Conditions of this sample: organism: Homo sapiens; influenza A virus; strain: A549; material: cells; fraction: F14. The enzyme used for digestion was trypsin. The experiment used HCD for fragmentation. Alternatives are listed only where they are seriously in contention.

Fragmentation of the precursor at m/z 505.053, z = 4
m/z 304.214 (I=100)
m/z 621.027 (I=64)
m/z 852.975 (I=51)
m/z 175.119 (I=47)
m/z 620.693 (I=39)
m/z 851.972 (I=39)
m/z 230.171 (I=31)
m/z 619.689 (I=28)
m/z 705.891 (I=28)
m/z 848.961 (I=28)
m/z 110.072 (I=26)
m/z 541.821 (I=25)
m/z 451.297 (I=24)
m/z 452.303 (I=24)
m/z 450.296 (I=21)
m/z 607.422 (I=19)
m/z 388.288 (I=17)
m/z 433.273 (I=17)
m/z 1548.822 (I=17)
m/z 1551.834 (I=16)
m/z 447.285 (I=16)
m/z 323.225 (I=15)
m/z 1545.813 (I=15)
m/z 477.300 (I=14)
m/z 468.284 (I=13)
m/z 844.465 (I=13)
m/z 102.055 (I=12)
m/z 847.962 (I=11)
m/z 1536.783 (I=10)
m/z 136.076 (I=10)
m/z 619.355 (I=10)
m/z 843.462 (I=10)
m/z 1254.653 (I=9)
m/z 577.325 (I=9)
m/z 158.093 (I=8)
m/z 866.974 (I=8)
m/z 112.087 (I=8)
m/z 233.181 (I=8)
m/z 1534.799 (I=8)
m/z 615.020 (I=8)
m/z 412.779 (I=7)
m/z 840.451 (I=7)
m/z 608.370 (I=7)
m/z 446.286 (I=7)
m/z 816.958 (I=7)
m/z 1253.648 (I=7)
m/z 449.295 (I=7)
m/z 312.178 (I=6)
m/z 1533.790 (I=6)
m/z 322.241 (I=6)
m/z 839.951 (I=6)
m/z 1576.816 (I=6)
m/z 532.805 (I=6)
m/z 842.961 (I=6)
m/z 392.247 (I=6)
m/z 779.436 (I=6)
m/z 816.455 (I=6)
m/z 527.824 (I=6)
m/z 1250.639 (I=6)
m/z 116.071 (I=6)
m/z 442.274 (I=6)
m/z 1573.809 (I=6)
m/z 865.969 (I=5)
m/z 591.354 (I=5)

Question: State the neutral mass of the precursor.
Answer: Using (m/z − 1.00728) × 4, the mass is 2016.183 Da.

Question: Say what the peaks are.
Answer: {"y1": 175.12, "y2": 607.42, "y2²⁺": 304.21, "y5²⁺": 468.28, "y6²⁺": 532.81, "b1": 392.25, "b2²⁺": 412.78, "b3²⁺": 477.30, "b4²⁺": 541.82, "b5²⁺": 591.35, "b7²⁺": 705.89, "y1-NH3": 158.09, "imm E": 102.06, "imm R-NH3": 112.09}

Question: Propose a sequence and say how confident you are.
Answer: (+304.21)-SK(+304.21)EEVNDK(+304.21)R - 0.99